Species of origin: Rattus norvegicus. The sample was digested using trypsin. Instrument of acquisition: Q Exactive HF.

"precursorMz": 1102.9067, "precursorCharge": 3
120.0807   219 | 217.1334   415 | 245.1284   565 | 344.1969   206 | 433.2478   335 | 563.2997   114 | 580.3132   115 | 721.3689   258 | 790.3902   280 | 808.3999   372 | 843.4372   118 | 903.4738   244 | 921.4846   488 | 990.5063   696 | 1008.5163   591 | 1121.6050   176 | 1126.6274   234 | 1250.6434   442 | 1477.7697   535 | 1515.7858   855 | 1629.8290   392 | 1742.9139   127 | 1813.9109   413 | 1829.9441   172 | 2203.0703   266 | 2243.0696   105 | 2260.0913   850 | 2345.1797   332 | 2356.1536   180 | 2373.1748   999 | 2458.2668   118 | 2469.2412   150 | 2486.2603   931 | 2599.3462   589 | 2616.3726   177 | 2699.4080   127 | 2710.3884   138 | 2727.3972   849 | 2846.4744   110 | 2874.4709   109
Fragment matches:
433.2478: y4
580.3132: y5
1515.7858: y13
1629.8290: y14
1742.9139: y15
1829.9441: y16
563.2997: b2
721.3689: b4
808.3999: b5
921.4846: b6
1008.5163: b7
1121.6050: b8
1250.6434: b9
1477.7697: b11
2203.0703: b17
2260.0913: b18
2373.1748: b19
2486.2603: b20
2599.3462: b21
2727.3972: b22
2874.4709: b23
790.3902: b5-H2O
903.4738: b6-H2O
990.5063: b7-H2O
2243.0696: b18-NH3
2356.1536: b19-NH3
2469.2412: b20-NH3
2710.3884: b22-NH3
2345.1797: a19
2458.2668: a20
2699.4080: a22
2846.4744: a23
217.1334: FP-CO internal
245.1284: FP internal
344.1969: PFV internal
120.0807: immonium F
Assignment: [+304.2071]-EEGTSLSLENLSLNPYEGLLLQFPFVA plus a sodium ion in place of a proton (+21.982 Da), site not determined [0.90]
From protein: Amino acid transporter heavy chain SLC3A2 (Slc3a2, Q794F9)
Organism: Rattus norvegicus
Measured neutral mass: 3305.698 Da